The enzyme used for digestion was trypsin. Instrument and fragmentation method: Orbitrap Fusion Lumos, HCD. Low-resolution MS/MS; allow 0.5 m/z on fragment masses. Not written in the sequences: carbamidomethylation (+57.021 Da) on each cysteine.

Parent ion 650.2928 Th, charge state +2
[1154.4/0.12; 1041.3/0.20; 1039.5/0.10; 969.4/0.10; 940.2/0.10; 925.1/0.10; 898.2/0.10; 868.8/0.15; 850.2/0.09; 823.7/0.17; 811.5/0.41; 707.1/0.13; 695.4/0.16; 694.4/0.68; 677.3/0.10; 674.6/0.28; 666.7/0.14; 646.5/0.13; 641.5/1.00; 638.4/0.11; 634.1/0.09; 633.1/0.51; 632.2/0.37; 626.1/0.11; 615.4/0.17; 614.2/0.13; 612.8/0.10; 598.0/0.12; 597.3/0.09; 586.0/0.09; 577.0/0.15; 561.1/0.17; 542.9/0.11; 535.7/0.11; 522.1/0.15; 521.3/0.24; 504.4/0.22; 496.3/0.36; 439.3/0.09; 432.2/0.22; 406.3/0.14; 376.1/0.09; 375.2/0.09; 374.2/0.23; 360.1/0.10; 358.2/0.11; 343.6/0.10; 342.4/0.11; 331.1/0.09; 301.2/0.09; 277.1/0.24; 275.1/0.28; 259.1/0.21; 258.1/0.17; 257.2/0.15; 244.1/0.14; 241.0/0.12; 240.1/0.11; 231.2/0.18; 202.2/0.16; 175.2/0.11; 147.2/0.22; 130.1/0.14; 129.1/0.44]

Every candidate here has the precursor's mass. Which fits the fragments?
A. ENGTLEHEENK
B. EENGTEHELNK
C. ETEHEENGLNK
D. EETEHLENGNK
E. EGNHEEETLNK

Option D.

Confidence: 98%
Annotation:
mz,ion
147.2,y1
432.2,y4
561.1,y5
674.6,y6
811.5,y7
406.3,y7^2+
1041.3,y9
521.3,y9^2+
586.0,y10^2+
259.1,b2
360.1,b3
626.1,b5
1039.5,b9
129.1,y1-H2O
244.1,y2-NH3
301.2,y3-NH3
241.0,b2-H2O
231.2,a2
641.5,prec-H2O^2+